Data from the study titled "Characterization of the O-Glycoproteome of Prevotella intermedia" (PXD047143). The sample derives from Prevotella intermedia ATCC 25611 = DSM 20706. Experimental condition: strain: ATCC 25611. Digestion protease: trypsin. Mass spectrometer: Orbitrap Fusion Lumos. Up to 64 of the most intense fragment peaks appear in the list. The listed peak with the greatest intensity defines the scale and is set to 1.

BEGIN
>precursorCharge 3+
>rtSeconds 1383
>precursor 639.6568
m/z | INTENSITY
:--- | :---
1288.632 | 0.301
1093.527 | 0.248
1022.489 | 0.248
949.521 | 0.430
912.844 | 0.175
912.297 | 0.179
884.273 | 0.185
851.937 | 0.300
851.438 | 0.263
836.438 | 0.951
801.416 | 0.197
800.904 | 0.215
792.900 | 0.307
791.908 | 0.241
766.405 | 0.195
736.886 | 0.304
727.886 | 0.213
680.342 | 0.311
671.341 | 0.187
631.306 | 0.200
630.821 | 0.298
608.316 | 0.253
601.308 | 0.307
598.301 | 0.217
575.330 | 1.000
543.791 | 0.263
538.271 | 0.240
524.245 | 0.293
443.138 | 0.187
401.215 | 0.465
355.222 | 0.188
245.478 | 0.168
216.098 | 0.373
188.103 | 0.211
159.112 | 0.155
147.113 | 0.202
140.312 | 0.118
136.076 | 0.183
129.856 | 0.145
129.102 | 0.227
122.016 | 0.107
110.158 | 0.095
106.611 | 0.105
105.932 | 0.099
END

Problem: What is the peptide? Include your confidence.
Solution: NTTQLASN[Deamidated]HIAVQHPER
Confidence in the match: 0.98

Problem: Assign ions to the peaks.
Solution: {"a2+": 188.103, "b2+": 216.098, "y3+": 401.215, "y4+": 538.271, "y9++": 543.791, "y10++": 601.308, "y12-H2O++": 671.341, "y12++": 680.342, "y13-H2O++": 727.886, "y13++": 736.886, "y14-H2O++": 791.908, "y7+": 836.438, "y15++": 851.438, "y15++ M+1": 851.937, "y8+": 949.521, "y11+": 1288.632}

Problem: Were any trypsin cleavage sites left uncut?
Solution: No, none.

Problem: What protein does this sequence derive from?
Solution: Uncharacterized protein (CTM46_05845, A0A2D3LK99), residues 139 to 155 (not unique: other genes encoding it, 9).